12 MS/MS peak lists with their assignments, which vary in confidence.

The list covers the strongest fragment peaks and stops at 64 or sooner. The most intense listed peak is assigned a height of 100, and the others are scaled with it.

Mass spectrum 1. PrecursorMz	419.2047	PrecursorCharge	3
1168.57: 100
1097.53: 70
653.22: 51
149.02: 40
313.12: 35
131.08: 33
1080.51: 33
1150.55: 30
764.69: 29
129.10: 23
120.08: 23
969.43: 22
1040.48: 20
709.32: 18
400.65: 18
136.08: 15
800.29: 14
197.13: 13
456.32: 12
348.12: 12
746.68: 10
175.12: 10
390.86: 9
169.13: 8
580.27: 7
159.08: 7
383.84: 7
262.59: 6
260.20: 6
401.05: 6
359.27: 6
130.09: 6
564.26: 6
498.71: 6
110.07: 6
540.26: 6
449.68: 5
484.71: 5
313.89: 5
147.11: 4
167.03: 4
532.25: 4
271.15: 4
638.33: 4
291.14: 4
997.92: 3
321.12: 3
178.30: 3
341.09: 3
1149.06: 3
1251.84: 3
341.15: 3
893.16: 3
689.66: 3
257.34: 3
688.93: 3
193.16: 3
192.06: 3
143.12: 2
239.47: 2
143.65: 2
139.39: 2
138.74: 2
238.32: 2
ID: SANVNEFPVLK, carrying a calcium ion in place of two protons (+37.947 Da) at an undetermined site, probability 90%
From protein: Exportin-2 (CSE1L, P55060)
Position in protein: 471-481
Ions assigned:
imm(F): 120.08
y(1)-H2O: 129.10
y(1)-NH3: 130.09
a(2): 131.08
y(1): 147.11
b(2): 159.08
PV-CO internal: 169.13
PV internal: 197.13
y(2): 260.20
y(3): 359.27
y(4): 456.32
y(9)-H2O^2: 540.26
b(6): 653.22
b(7): 800.29
y(9)-NH3: 1080.51
y(9): 1097.53
y(10)-H2O: 1150.55
y(10): 1168.57

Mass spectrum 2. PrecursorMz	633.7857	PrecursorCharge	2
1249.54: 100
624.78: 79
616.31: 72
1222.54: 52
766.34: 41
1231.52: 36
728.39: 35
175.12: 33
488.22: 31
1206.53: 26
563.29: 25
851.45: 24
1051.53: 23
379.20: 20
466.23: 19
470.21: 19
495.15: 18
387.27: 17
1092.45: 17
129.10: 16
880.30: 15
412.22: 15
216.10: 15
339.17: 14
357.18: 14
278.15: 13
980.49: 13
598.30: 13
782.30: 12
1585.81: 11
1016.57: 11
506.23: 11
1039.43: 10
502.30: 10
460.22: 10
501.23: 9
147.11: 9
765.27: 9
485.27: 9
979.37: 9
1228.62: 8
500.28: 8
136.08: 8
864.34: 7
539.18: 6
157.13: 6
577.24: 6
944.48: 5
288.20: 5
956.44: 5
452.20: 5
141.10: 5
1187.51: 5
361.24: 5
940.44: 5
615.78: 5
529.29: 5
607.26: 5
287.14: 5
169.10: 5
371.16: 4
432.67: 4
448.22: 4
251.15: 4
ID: LNGTDPEDVIR and a calcium ion in place of two protons (+37.947 Da), position not fixed by the fragments, probability 90%
Ions assigned:
y(1): 175.12
y(2): 288.20
GTDP internal: 371.16
y(3): 387.27
y(7)-NH3^2: 432.67
y(4)-NH3: 485.27
b(5): 501.23
y(4): 502.30
y(10)^2: 577.24
precursor-H2O^2: 624.78
b(7): 765.27
y(6): 766.34
y(7)-NH3: 864.34
b(8): 880.30
b(9): 979.37
y(9): 1039.43
b(10): 1092.45

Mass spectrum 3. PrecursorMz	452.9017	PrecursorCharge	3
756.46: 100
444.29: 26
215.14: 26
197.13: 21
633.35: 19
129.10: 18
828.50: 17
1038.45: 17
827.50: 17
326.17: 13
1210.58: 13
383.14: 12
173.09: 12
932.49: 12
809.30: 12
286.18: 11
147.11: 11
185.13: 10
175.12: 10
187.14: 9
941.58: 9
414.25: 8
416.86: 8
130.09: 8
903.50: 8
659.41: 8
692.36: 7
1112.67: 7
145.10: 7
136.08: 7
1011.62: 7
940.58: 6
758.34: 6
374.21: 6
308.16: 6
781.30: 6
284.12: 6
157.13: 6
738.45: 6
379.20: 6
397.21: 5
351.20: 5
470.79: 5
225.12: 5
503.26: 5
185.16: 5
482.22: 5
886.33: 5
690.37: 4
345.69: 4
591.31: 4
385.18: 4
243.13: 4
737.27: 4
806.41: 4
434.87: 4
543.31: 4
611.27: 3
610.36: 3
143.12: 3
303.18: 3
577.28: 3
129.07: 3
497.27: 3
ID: H(+57.02)RPELIEYDK, probability 20%; else HRPE(+57.02)LIEYDK, probability 10%
The fragments leave the site open.
Ions assigned (first sequence):
y(1)-H2O: 129.10
y(1)-NH3: 130.09
imm(Y): 136.08
y(1): 147.11
b(5)^2: 345.69
b(4): 577.28
b(5): 690.37
b(7): 932.49
b(9): 1210.58

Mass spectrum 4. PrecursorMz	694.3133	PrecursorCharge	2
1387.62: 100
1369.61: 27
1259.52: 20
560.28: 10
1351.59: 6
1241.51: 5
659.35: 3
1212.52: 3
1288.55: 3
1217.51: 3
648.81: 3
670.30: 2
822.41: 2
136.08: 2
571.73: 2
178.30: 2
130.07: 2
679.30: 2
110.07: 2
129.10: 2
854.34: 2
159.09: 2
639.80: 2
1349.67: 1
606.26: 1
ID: VASGC(+57.02)LDINSSVK with a calcium ion in place of two protons (+37.947 Da); the site is not settled, probability 40%
Ions assigned:
y(1)-H2O: 129.10
b(8): 854.34
y(11): 1217.51
b(12): 1241.51
y(12): 1288.55
precursor: 1387.62

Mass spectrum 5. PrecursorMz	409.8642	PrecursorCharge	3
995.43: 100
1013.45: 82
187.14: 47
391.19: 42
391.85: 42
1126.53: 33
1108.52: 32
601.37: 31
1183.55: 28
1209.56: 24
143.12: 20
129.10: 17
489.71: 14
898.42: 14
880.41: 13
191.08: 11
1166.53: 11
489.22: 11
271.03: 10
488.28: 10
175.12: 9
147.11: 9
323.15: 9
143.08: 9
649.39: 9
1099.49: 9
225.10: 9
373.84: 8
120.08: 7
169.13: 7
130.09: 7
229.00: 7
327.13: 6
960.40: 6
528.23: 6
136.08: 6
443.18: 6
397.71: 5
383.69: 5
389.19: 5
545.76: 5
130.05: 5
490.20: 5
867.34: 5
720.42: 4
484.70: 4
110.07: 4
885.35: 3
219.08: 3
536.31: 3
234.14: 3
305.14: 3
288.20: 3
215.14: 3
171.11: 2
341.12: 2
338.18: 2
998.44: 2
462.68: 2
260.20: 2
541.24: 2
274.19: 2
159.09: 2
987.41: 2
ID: TIDDLEDKLK with a calcium ion in place of two protons (+37.947 Da); the site is not settled, probability 90%
From protein: Isoform 2 of Tropomyosin alpha-3 chain (TPM3, P06753-2)
Position in protein: 216-225
Ions assigned:
y(1)-H2O: 129.10
y(1)-NH3: 130.09
y(1): 147.11
a(2): 187.14
b(2): 215.14
y(2): 260.20
b(8)^2: 484.70
b(9)^2: 541.24
y(7)-H2O: 880.41
y(7): 898.42
y(8)-H2O: 995.43
y(8): 1013.45
y(9)-H2O: 1108.52
y(9): 1126.53

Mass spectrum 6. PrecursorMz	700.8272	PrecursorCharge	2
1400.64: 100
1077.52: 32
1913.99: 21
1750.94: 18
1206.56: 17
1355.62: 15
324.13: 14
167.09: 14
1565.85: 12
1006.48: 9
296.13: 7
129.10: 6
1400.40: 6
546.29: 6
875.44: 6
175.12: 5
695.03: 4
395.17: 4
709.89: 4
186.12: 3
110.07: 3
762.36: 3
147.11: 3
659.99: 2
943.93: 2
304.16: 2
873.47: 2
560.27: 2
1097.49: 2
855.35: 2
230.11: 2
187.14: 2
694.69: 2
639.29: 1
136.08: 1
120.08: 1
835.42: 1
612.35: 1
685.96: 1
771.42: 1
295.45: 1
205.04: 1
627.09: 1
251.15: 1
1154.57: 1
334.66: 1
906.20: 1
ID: H(+57.02)EAMITDLEER, probability 55%; else (+57.02)-HEAMITDLEER, probability 35%
The fragments leave the site open.
From protein: Myosin-9 (MYH9, P35579)
Position in protein: 1025-1035
Ions assigned (first sequence):
imm(H): 110.07
a(1): 167.09
y(1): 175.12
a(2): 296.13
y(2): 304.16
b(2): 324.13
b(3): 395.17
y(4): 546.29
b(5): 639.29
y(6): 762.36
b(7): 855.35
y(7): 875.44
y(8): 1006.48
y(9): 1077.52
b(9): 1097.49
y(10): 1206.56
precursor: 1400.64

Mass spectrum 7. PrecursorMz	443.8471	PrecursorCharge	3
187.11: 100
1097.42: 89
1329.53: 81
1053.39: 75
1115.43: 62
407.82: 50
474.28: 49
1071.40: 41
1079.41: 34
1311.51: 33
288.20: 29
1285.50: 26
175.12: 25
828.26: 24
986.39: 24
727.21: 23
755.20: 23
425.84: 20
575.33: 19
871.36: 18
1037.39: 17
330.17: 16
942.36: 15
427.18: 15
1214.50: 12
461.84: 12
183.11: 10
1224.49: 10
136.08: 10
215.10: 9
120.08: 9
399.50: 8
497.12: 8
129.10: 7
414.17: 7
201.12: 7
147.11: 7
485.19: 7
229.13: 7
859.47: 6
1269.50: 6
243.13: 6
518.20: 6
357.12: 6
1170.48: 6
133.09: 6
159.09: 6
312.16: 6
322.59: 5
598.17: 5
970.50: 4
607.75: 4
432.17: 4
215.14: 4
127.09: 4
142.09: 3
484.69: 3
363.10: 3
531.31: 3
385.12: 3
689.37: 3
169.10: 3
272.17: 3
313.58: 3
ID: DVEDEETWIR, carrying a calcium ion in place of two protons (+37.947 Da) at an undetermined site, probability 90%
From protein: Spectrin alpha chain, non-erythrocytic 1 (SPTAN1, Q13813)
Position in protein: 792-801
Ions assigned:
imm(W): 159.09
y(1): 175.12
a(2): 187.11
b(2): 215.10
y(3)-NH3^2: 229.13
y(2): 288.20
y(6)-H2O^2: 427.18
y(3): 474.28
y(7)-H2O^2: 484.69
y(4): 575.33
y(9)^2: 607.75
a(6): 727.21
b(6): 755.20
y(6): 871.36
y(7): 986.39
y(8)-H2O: 1097.42
y(8): 1115.43
y(9): 1214.50
precursor: 1329.53

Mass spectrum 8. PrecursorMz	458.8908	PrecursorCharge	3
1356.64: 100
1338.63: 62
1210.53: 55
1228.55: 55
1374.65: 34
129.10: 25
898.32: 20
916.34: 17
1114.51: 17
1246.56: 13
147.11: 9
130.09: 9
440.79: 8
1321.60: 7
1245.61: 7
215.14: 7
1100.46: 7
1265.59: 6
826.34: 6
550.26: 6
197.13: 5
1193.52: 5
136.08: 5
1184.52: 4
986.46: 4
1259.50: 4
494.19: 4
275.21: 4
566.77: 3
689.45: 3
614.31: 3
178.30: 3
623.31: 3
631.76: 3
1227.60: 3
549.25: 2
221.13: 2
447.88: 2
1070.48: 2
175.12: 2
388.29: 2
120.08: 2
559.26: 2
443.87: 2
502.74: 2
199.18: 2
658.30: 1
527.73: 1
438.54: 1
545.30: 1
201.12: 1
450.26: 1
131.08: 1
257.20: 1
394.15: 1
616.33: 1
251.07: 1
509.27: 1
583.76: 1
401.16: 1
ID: ELQTQYDALKK plus a calcium ion in place of two protons (+37.947 Da), site not determined, probability 90%
From protein: Unconventional myosin-XVIIIa (MYO18A, Q92614)
Position in protein: 1328-1338
Ions assigned:
y(1)-H2O: 129.10
y(1)-NH3: 130.09
imm(Y): 136.08
y(1): 147.11
a(2): 215.14
y(2)-H2O: 257.20
y(2): 275.21
y(3): 388.29
y(8)^2: 502.74
y(9)^2: 566.77
y(10)-H2O^2: 614.31
y(10)^2: 623.31
b(7)-H2O: 898.32
b(7): 916.34
y(8)-H2O: 986.46
b(9): 1100.46
y(9)-H2O: 1114.51
b(10)-H2O: 1210.53
y(10)-H2O: 1227.60
b(10): 1228.55
y(10): 1245.61
precursor: 1374.65

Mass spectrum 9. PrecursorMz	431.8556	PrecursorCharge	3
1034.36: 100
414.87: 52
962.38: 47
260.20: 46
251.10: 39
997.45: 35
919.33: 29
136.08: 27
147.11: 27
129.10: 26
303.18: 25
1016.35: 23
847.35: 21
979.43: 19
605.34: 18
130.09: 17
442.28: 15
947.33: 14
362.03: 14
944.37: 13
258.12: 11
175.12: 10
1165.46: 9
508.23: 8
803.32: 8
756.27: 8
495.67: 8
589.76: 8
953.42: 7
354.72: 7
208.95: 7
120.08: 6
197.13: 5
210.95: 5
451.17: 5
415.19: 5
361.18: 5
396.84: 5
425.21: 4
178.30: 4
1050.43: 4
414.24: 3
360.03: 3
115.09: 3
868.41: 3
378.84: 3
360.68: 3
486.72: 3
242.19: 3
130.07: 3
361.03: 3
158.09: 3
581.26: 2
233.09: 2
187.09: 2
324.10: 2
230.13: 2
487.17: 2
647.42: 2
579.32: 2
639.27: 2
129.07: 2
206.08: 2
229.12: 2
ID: DYETATLSDIK with a calcium ion in place of two protons (+37.947 Da); the site is not settled, probability 90%
From protein: Alpha-actinin-4 (ACTN4, O43707)
Position in protein: 440-450
Ions assigned:
y(1)-H2O: 129.10
y(1)-NH3: 130.09
imm(Y): 136.08
y(1): 147.11
DI internal: 229.12
y(2)-H2O: 242.19
a(2): 251.10
y(2): 260.20
y(9)^2: 508.23
y(10)^2: 589.76
b(8): 919.33
y(9)-H2O: 997.45
b(9)-H2O: 1016.35
b(9): 1034.36

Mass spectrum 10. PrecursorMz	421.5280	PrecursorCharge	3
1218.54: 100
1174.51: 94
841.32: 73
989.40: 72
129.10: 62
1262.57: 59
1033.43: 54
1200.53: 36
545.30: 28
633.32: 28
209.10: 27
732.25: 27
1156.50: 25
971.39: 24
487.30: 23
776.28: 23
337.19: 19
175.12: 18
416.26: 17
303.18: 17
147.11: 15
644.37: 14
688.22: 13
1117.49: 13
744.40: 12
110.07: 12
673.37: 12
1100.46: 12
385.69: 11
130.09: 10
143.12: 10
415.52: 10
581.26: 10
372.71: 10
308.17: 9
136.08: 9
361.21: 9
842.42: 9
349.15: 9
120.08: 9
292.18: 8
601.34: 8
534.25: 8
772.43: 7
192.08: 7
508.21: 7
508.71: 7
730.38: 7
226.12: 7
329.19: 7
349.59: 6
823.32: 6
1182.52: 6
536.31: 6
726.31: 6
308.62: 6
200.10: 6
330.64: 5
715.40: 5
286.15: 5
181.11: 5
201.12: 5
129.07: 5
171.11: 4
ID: TKYETDAIQR + a calcium ion in place of two protons (+37.947 Da) (site open), probability 90%
Ions assigned:
imm(Y): 136.08
y(1): 175.12
y(2)-NH3: 286.15
y(2): 303.18
precursor-H2O^3: 415.52
y(3): 416.26
y(4): 487.30
y(8)-H2O^2: 508.21
y(8)-NH3^2: 508.71
y(9)^2: 581.26
b(6): 776.28
y(8): 1033.43
precursor: 1262.57

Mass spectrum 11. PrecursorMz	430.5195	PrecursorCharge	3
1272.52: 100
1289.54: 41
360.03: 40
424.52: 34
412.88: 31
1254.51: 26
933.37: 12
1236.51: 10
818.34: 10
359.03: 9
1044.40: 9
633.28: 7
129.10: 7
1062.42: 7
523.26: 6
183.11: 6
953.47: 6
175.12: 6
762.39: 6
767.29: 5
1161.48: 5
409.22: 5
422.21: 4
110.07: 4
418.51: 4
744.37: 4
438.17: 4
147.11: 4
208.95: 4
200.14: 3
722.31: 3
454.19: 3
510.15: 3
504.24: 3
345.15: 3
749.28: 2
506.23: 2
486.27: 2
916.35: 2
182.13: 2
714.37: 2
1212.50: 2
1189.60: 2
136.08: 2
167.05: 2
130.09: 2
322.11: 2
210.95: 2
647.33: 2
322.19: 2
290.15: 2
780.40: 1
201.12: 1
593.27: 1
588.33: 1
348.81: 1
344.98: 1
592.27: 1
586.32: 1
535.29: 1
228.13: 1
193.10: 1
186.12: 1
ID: QVEDEKNSFR, carrying a calcium ion in place of two protons (+37.947 Da) at an undetermined site, probability 90%
From protein: Myosin-9 (MYH9, P35579)
Position in protein: 1333-1342
Ions assigned:
y(1): 175.12
a(2): 200.14
b(2): 228.13
y(2): 322.19
y(3): 409.22
precursor-H2O^3: 424.52
y(4)-NH3: 506.23
b(4): 510.15
y(4): 523.26
b(6)-H2O: 749.28
y(6)-H2O: 762.39
b(6): 767.29
y(6): 780.40
y(7)-NH3: 916.35
y(7): 933.37
y(8)-H2O: 1044.40
y(8): 1062.42
y(9): 1161.48
precursor: 1289.54

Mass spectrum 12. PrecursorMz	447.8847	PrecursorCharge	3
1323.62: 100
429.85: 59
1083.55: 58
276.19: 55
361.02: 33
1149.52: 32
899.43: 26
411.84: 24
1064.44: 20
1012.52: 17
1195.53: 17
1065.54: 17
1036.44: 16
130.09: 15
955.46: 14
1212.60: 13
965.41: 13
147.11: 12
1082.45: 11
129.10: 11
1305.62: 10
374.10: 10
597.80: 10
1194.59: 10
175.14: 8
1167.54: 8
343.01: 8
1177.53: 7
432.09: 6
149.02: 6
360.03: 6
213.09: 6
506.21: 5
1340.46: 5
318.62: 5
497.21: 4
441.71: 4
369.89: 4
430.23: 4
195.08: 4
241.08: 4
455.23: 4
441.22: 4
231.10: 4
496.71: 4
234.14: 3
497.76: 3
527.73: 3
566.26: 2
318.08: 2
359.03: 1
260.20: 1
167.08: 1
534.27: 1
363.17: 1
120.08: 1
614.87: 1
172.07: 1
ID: no confident match

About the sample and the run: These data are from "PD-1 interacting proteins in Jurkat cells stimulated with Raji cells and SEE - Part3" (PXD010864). Sample: Homo sapiens. Affinity purification-mass spectrometry of Twin-Strep-tagged PD-1 expressed in Jurkat T cells to define the PD-1 interactome after contact with Raji B cells, with or without PD-L1 and the superantigen SEE. Cells were lysed before or 2 and 5 min after contact, with untagged PD-1 Jurkat cells as specificity controls, in three biological replicates. The runs here are peak lists from data-dependent runs used for spectral library building. Digested with trypsin. Note that the instrument was Orbitrap Fusion Lumos. Fragment m/z values are singly charged equivalents where a charge could be assigned, and as recorded otherwise.